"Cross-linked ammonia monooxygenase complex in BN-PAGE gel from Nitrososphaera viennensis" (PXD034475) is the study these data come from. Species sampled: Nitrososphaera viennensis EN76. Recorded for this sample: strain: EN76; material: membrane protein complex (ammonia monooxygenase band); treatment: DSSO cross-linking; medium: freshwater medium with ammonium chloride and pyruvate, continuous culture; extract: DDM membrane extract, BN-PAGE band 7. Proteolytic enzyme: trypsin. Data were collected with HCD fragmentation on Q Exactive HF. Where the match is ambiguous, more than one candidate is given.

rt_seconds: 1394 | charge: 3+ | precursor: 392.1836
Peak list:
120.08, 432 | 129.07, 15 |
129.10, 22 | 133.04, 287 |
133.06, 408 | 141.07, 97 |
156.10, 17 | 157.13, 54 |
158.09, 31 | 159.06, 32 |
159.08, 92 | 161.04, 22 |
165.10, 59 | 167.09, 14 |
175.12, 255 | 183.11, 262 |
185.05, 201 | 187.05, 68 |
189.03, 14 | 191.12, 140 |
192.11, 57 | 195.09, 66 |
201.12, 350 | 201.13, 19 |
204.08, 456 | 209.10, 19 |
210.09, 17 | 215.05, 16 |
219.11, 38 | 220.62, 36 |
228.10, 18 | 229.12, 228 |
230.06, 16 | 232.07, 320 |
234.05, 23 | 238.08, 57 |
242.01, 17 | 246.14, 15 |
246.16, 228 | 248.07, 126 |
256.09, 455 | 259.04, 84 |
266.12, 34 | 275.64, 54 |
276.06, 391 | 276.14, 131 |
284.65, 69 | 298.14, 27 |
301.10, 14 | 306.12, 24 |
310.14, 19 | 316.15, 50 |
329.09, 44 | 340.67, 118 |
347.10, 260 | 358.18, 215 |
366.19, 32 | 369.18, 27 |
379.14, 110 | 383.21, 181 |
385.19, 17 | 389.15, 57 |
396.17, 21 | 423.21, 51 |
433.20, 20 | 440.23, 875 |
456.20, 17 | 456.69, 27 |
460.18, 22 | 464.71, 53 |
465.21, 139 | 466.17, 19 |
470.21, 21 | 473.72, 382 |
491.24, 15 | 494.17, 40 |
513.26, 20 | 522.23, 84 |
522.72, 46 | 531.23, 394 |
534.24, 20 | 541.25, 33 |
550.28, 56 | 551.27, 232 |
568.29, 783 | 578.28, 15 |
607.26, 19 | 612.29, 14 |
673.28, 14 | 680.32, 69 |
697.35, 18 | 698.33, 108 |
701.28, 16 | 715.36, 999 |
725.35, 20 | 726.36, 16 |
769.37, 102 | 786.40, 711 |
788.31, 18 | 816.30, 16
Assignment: LDC[Carbamidomethyl]AFQGHAR (0.99)
PTMs: carbamidomethylation on C3
Monoisotopic mass: 1173.5349 Da
Error: -5.1 ppm
Share of listed intensity explained: 76%
Cleavages seen: 9 of 9
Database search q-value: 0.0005
Observed mass: 1173.529 Da
Order not shown by the fragments: none
Explained peaks: 120.08 is imm F, 133.04 is imm C(cam), 158.09 is y1-17, 167.09 is internal GH-28, 175.12 is y1, 191.12 is internal AF-28, 192.11 is y3^2, 195.09 is internal GH, 201.12 is a2, 204.08 is internal C[Carbamidomethyl]A-28, 209.10 is internal HA, 219.11 is internal AF, 220.62 is y4^2, 229.12 is b2, 232.07 is internal C[Carbamidomethyl]A, 246.16 is y2, 248.07 is internal DC[Carbamidomethyl]-28, 266.12 is internal GHA, 276.06 is internal DC[Carbamidomethyl], 276.14 is y5-17^2, 284.65 is y5^2, 316.15 is y8^3, 347.10 is internal DC[Carbamidomethyl]A, 358.18 is y6^2, 366.19 is y3-17, 379.14 is internal C[Carbamidomethyl]AF, 383.21 is y3, 385.19 is y7-17^2, 389.15 is b3, 423.21 is y4-17, 440.23 is y4, 456.20 is b8-18^2, 460.18 is b4, 470.21 is internal FQGH, 473.72 is y8^2, 494.17 is internal DC[Carbamidomethyl]AF, 522.23 is y9-18^2, 522.72 is y9-17^2, 531.23 is y9^2, 551.27 is y5-17, 568.29 is y5, 607.26 is b5, 698.33 is y6-17, 715.36 is y6, 769.37 is y7-17, 786.40 is y7